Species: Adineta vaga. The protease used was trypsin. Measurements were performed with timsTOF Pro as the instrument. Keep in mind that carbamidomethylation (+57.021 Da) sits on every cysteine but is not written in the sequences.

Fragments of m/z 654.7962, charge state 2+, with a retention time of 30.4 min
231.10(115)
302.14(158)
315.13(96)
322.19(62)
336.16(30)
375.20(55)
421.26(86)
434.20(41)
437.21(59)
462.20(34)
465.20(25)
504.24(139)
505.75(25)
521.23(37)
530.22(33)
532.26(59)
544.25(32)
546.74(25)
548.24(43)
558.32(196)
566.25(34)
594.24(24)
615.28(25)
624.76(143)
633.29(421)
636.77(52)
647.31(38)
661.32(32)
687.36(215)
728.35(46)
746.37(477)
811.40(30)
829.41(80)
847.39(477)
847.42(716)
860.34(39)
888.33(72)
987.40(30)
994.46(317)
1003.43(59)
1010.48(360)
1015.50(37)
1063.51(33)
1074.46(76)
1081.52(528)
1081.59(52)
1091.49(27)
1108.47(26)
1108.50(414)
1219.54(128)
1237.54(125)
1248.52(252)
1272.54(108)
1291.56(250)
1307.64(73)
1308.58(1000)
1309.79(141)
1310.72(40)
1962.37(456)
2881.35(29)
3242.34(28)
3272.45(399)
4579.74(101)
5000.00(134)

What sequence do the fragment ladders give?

With m/z 654.7962 and charge 2+, the precursor has a neutral mass of 1307.578 Da.

Start at 19.018 (water plus a proton) and follow the y series from the C-terminus:
y2 322.19: +303.17 = a gap that may be F + R (this step gives no order)
y3 421.26: +99.07 = V
y4 558.32: +137.06 = H
y5 687.36: +129.04 = E
y6 847.39: +160.03 = C(+57.02)
y7 994.46: +147.07 = F
y8 1108.50: +114.04 = N
y9 1237.54: +129.04 = E
Gap from the last y ion to MH+: 71.05 = A

b series read N-terminus first; origin at a proton (1.007):
b(n) 315.13: +314.12 = a gap that may be Q + W (this step gives no order)
b(n) 462.20: +147.07 = F
b(n) 888.33: +426.13 = residues left unassigned
b(n) 987.40: +99.07 = V
From the last b ion to the whole peptide (MH+, less water): 303.17 = a gap that may be F + R (this step gives no order)

So far the sequence reads AENFCEHV<303.17>, with masses in place of the unread parts.

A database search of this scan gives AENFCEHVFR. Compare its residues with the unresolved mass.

- FR: calculated 303.170, observed 303.17
Its calculated mass is 1307.572 Da, and the precursor gives 1307.578.

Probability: 0.99
Peak assignments: 315.13 (b3), 322.19 (y2), 421.26 (y3), 434.20 (a4), 462.20 (b4), 558.32 (y4), 687.36 (y5), 847.39 (y6), 888.33 (b7), 987.40 (b8), 994.46 (y7), 1108.50 (y8), 1219.54 (y9-H2O), 1237.54 (y9), 1308.58 (precursor)